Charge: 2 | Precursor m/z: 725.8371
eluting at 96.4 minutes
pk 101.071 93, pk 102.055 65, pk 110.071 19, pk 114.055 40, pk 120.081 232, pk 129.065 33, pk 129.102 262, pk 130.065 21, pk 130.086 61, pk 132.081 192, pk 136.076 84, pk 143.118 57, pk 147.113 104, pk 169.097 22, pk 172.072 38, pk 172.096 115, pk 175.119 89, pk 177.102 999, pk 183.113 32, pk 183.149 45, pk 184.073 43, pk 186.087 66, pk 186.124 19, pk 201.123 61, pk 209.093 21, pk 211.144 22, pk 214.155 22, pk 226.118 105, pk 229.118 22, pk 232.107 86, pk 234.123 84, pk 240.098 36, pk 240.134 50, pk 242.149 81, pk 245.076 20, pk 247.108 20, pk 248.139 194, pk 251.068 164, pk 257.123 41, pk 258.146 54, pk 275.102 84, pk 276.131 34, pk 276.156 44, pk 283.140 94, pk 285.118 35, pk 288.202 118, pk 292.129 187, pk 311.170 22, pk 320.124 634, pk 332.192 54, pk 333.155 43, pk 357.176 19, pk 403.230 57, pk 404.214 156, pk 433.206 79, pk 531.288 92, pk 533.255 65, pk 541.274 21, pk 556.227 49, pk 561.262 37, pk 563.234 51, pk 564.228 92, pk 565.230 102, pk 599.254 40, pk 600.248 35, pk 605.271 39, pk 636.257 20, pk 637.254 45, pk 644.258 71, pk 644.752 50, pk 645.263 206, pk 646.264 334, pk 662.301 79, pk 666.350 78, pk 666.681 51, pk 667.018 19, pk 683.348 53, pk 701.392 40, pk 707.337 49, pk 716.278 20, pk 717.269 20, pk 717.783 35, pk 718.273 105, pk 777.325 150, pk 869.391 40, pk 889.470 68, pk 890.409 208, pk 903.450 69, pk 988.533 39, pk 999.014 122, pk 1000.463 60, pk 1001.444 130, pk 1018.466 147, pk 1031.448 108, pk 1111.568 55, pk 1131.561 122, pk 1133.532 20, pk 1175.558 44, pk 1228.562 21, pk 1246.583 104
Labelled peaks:
m/z 147.113: y1+
m/z 276.156: y2+
m/z 404.214: y4+
m/z 533.255: y5+
m/z 662.301: y6+
m/z 777.325: y7+
m/z 890.409: y8+
m/z 1018.466: y9+
m/z 1131.561: y10+
m/z 1246.583: y11+
m/z 320.124: b2+
m/z 433.206: b3+
m/z 561.262: b4+
m/z 129.102: y1-H2O+
m/z 130.086: y1-NH3+
m/z 258.146: y2-H2O+
m/z 1000.463: y9-H2O+
m/z 1001.444: y9-NH3+
m/z 1228.562: y11-H2O+
m/z 177.102: a1+
m/z 292.129: a2+
m/z 129.065: internal-GA
m/z 201.123: internal-DI-CO
m/z 214.155: internal-IQ-CO
m/z 229.118: internal-DI
m/z 242.149: internal-IQ
m/z 245.076: internal-DE
m/z 357.176: internal-DIQ
m/z 101.071: imm. Q
m/z 102.055: imm. E
m/z 120.081: imm. F
Leading candidate: [+57.0215]-FDIQLDEEGAEK (very likely, 85%) / none of these (long shot, 15%)
PTMs: carbamidomethylation on the N-terminus
Molecular formula: C62H95N15O25
Calculated mass: 1449.6624 Da
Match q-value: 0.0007
Protein: Acyl carrier protein (D9Q98_006087, A0A9D4TX75)
Neutral mass: 1449.660 Da
Order taken from the database: G9-A10

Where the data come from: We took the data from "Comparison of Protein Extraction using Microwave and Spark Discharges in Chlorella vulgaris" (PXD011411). Source species: Chlorella vulgaris. The sample: material: whole cells; treatment: spark discharge; extract: pellet; time: directly processed. The digestion used trypsin. Instrument: Q Exactive; fragmentation: HCD.